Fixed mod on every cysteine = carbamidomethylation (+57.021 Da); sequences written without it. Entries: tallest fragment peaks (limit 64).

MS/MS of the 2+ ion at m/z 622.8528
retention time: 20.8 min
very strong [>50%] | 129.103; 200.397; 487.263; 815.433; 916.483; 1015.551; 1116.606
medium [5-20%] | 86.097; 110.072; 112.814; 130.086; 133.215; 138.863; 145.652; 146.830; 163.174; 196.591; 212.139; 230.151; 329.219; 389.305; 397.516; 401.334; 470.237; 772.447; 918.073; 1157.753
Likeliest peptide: KTVTSQIPQSR (0.99)
Calculated monoisotopic mass: 1243.6884 Da; Mass error: +2.1 ppm; Share of listed intensity explained: 60%; Residues the ladder does not order: S5-I7, P8-R11
Fragment annotation: imm L/I 86.097 | b2-H2O 212.139 | b2 230.151 | b3 329.219 | y4-NH3 470.237 | y4 487.263 | y7 815.433 | y8 916.483 | y9 1015.551 | y10 1116.606

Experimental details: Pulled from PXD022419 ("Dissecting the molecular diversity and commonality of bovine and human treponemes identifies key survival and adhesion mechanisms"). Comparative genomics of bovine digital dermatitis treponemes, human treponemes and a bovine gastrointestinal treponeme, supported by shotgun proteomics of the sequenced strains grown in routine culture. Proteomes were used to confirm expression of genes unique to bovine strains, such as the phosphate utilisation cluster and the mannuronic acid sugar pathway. The sample: organism: Treponema phagedenis; material: cell pellet. The proteins had been digested by trypsin. Mass spectrometer: Q Exactive.